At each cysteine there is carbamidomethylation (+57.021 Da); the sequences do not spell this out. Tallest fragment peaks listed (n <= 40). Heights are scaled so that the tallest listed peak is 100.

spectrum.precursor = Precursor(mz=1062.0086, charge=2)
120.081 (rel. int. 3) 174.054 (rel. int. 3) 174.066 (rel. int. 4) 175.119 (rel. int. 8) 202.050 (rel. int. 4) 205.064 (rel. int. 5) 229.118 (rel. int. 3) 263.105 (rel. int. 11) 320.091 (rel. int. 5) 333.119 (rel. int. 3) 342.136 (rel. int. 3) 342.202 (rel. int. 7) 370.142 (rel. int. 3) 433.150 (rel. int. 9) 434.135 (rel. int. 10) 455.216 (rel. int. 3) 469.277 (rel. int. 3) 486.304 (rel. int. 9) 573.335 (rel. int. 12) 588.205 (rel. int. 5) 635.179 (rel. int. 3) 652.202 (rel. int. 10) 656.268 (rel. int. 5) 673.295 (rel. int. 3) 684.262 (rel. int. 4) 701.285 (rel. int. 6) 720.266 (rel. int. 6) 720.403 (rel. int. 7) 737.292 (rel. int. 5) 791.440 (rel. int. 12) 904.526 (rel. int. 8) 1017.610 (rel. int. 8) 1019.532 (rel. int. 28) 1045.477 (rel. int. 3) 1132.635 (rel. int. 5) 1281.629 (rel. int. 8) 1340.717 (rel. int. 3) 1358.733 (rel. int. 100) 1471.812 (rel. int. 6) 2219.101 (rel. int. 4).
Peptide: M[Oxidation]GDNW[Dioxidation]IPEDILAFSPTLR
Match confidence: 0.90
Mods: oxidation on M1 and dioxidation on W5 | Elemental formula: C94H143N23O31S | Mass error: -0.7 ppm | Intensity explained: 71% | Cleavages seen: 13 of 17 | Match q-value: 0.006 | Observed mass: 2122.003 Da | Order taken from the database: M1-G2, P7-E8, P15-L17
Peak identities: 120.08 = imm F, 175.12 = y1+, 205.06 = b2+, 229.12 = int. DI, 320.09 = b3+, 333.12 = int. NW[Dioxidation], 342.20 = int. DIL, 370.14 = b4-CH4SO+, 434.14 = b4+, 455.22 = int. IPED, 469.28 = y4-NH3+, 486.30 = y4+, 573.34 = y5+, 588.21 = b5-CH4SO+, 635.18 = b5-NH3+, 652.20 = b5+, 701.29 = b6-CH4SO+, 720.40 = y6+, 791.44 = y7+, 904.53 = y8+, 1017.61 = y9+, 1132.64 = y10+, 1340.72 = y12-H2O+, 1358.73 = y12+, 1471.81 = y13+

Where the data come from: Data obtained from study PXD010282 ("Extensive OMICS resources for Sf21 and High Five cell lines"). Species in the dataset: Spodoptera frugiperda and Trichoplusia ni. Sample conditions: strain: Sf21; material: cells; extract: tryptic peptides, high pH reversed-phase prefractionated; method: MaxQuant Andromeda peak list, HCD FTMS. Protease for the digest: trypsin. The software merged each recognised isotope cluster into one peak at charge 1.